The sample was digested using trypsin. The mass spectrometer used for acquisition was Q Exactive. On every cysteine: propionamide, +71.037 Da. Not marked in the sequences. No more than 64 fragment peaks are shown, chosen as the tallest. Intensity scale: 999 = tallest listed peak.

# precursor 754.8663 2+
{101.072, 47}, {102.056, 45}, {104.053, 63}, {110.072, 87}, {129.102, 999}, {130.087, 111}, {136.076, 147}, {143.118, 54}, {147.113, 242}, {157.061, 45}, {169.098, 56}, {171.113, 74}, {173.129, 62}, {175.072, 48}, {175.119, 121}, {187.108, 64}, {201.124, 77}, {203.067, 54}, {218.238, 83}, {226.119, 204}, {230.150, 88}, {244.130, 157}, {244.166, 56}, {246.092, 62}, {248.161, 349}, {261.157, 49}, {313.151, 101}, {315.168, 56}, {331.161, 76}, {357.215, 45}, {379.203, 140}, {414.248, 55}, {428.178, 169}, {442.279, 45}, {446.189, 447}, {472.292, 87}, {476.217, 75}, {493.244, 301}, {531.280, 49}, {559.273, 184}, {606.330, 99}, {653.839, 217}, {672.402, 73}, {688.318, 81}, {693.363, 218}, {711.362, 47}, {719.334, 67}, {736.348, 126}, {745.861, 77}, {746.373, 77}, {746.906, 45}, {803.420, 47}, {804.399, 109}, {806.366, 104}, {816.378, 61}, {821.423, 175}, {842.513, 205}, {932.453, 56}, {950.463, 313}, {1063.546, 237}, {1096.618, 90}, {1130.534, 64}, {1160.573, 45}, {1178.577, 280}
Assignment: SDKDLEQSINMTK
Estimated probability: 99%
Modifications: none
Mass error: -0.5 ppm
Bond coverage: 11 of 12
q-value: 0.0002
Neutral mass: 1507.718 Da
Fragment assignments: 101.07 imm. Q | 102.06 imm. E | 104.05 imm. M | 129.10 y1-H2O | 130.09 y1-NH3 | 147.11 y1 | 173.13 SI-CO internal | 175.07 a2 | 201.12 SI internal | 203.07 b2 | 230.15 y2-H2O | 244.13 DK internal | 246.09 NM internal | 248.16 y2 | 313.15 b3-H2O | 315.17 SIN internal | 331.16 b3 | 357.22 KDL internal | 379.20 y3 | 428.18 b4-H2O | 446.19 b4 | 476.22 y4-NH3 | 493.24 y4 | 531.28 a5 | 559.27 b5 | 606.33 y5 | 653.84 y11++ | 688.32 b6 | 693.36 y6 | 745.86 parent-H2O++ | 803.42 y7-H2O | 804.40 y7-NH3 | 816.38 b7 | 821.42 y7 | 932.45 y8-H2O | 950.46 y8 | 1063.55 y9 | 1130.53 b10 | 1160.57 y10-H2O | 1178.58 y10